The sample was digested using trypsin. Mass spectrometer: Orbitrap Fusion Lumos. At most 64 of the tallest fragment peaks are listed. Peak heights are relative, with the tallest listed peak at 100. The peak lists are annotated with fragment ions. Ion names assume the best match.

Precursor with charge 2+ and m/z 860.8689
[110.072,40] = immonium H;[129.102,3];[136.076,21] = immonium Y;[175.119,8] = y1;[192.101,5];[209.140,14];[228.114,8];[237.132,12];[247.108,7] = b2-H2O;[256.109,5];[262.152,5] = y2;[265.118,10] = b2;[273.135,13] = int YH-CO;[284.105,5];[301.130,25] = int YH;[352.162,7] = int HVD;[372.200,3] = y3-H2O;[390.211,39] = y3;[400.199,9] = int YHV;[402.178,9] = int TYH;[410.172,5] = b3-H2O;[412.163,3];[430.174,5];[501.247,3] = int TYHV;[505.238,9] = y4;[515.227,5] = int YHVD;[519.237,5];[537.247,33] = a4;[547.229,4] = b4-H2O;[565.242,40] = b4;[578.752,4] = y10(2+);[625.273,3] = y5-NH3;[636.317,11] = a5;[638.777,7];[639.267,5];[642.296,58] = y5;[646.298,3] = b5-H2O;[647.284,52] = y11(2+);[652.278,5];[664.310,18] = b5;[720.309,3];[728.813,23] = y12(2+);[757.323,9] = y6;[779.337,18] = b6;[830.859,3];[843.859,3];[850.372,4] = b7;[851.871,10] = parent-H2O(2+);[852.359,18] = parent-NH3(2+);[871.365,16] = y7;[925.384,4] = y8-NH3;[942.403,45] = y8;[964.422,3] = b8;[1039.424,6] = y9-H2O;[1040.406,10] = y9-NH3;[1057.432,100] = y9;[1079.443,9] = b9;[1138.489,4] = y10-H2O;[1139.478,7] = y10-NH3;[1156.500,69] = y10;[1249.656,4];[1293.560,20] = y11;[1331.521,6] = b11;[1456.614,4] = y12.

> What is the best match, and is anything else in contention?
YTYHVDANDHDQSR
Chance of being right: 99%

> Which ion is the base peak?
Ion: y9. m/z: 1057.432. Corresponds to the last 9 residues (DANDHDQSR), charge 1+.